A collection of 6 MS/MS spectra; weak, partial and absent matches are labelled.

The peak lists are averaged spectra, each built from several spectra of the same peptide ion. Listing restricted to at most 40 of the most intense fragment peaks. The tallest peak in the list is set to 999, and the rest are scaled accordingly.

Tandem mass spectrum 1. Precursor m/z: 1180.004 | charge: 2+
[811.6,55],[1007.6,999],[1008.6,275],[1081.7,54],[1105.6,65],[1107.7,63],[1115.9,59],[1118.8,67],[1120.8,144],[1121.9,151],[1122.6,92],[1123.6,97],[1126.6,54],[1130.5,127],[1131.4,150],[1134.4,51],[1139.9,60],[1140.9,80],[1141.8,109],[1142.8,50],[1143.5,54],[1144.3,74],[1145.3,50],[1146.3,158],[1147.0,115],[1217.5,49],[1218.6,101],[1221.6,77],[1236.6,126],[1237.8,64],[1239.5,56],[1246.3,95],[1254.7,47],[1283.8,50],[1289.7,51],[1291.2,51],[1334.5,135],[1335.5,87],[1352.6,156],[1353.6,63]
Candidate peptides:
- TVS(+79.97)FSSEEEYIPVYQSEER [0.20]
- TVSFSS(+79.97)EEEYIPVYQSEER [0.15]
- TVSFS(+79.97)SEEEYIPVYQSEER [0.15]
- T(+79.97)VSFSSEEEYIPVYQSEER [0.10]
Peak labels (top candidate): 811.6 is y(6), 1007.6 is y(8), 1008.6 is y(8) 13C, 1120.8 is y(9) or y(18)-H2O²⁺, 1131.4 is precursor-H3PO4²⁺, 1221.6 is b(10)-H2O, 1239.5 is b(10), 1254.7 is b(11)-H3PO4, 1283.8 is y(10), 1334.5 is b(11)-H2O, 1335.5 is b(11)-H2O 13C, 1352.6 is b(11), 1353.6 is b(11) 13C

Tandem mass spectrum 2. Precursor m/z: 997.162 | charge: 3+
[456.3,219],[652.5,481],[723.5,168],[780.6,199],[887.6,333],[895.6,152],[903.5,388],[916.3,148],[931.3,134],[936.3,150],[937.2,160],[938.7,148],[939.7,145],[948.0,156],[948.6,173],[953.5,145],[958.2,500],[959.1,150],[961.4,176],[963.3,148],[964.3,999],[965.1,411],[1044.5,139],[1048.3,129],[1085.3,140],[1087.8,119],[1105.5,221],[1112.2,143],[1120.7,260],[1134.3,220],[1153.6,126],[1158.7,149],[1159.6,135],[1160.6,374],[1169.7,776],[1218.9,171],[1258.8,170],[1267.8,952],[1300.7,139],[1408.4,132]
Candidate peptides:
- HKS(+79.97)EVEIPATVTAFVFEEDGAPVPALR [0.70]
- HKSEVEIPATVT(+79.97)AFVFEEDGAPVPALR [0.10]
- HKSEVEIPAT(+79.97)VTAFVFEEDGAPVPALR [0.10]
Peak labels (top candidate): 456.3 is y(4), 652.5 is y(6), 723.5 is y(7), 780.6 is y(8), 895.6 is y(9), 903.5 is b(7), 964.3 is precursor-H3PO4³⁺, 1044.5 is y(20)²⁺, 1048.3 is b(18)²⁺, 1085.3 is b(20)-H3PO4²⁺, 1105.5 is b(19)²⁺, 1120.7 is b(21)-H3PO4²⁺, 1134.3 is b(20)²⁺, 1153.6 is y(11), 1160.6 is b(21)-H2O²⁺, 1169.7 is b(21)²⁺, 1218.9 is b(23)-H3PO4²⁺, 1258.8 is b(23)-H2O²⁺, 1267.8 is b(23)²⁺, 1300.7 is y(12), 1408.4 is b(26)²⁺

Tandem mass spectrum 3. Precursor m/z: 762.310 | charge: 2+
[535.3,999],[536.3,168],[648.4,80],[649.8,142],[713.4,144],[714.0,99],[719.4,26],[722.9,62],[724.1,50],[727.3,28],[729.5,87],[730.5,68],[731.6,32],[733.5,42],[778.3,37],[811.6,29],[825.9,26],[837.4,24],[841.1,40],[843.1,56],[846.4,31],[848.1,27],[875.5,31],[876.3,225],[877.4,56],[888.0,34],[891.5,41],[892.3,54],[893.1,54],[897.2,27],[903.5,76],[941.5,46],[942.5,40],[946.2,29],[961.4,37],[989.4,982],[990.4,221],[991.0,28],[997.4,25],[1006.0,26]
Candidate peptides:
- (+42.01)-MDS(+79.97)QEYIPQYK [0.90]
Mods: acetylation on the N-terminus and phosphorylation on S3; Intensity explained: 69%; Order not shown by the fragments: M1-Y6, P8-K11
Peak labels: 535.3 is y(4), 536.3 is y(4) 13C, 648.4 is y(5), 713.4 is precursor-H3PO4²⁺, 778.3 is b(6)-H3PO4, 876.3 is b(6), 877.4 is b(6) 13C, 891.5 is b(7)-H3PO4, 961.4 is a(7), 989.4 is b(7), 990.4 is b(7) 13C

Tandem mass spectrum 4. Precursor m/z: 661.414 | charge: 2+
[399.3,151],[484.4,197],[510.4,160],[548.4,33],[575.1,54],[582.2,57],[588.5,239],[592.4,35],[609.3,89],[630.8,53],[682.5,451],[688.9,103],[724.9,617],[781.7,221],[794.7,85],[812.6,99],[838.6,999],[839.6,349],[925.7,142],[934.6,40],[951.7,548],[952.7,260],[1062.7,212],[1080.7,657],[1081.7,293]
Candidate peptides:
- LKELGVTAIHIK [0.99]
Mods: none; Intensity explained: 79%; Order not shown by the fragments: L1-K2, T7-A8
Peak labels: 484.4 is b(4), 510.4 is y(4), 588.5 is b(11)²⁺, 682.5 is y(6), 781.7 is y(7), 812.6 is b(8), 838.6 is y(8), 839.6 is y(8) 13C, 925.7 is b(9), 934.6 is y(9)-NH3, 951.7 is y(9), 952.7 is y(9) 13C, 1062.7 is b(10), 1080.7 is y(10), 1081.7 is y(10) 13C

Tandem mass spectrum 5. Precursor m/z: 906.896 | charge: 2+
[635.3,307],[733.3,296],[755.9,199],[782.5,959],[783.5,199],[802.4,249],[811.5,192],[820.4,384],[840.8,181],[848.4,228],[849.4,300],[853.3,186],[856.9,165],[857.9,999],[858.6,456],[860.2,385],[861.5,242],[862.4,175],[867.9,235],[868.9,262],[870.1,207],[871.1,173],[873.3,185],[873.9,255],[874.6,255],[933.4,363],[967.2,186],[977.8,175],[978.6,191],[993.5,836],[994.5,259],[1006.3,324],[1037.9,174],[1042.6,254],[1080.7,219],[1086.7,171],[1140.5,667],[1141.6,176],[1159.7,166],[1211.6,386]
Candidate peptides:
- LTEEEAFLFNS(+79.97)NYR [0.90]
Mods: phosphorylation on S11; Intensity explained: 54%; Order not shown by the fragments: L1-E5, N10-R14
Peak labels: 635.3 is y(5)-H3PO4, 733.3 is y(5), 782.5 is y(6)-H3PO4, 783.5 is y(6)-H3PO4 13C, 802.4 is b(7)-H2O, 820.4 is b(7), 857.9 is precursor-H3PO4²⁺, 933.4 is b(8), 993.5 is y(7), 994.5 is y(7) 13C, 1042.6 is y(8)-H3PO4, 1080.7 is b(9), 1140.5 is y(8), 1141.6 is y(8) 13C, 1211.6 is y(9)

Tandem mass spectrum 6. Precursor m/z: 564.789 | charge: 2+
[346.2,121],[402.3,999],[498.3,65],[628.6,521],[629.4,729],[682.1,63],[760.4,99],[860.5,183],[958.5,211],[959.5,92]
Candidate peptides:
- VAS(+79.97)YILPSAK [0.90]
Mods: phosphorylation on S3; Intensity explained: 91%; Order not shown by the fragments: V1-A2, S3-Y4, P7-K10
Peak labels: 402.3 is y(4), 498.3 is y(5)-NH3, 628.6 is y(6), 629.4 is b(6)-H3PO4, 860.5 is y(8)-H3PO4, 958.5 is y(8), 959.5 is y(8) 13C

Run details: Origin (species): Plasmodium falciparum. The method of fragmentation was CID. Fragments were measured at unit resolution, so match them within 0.5 m/z.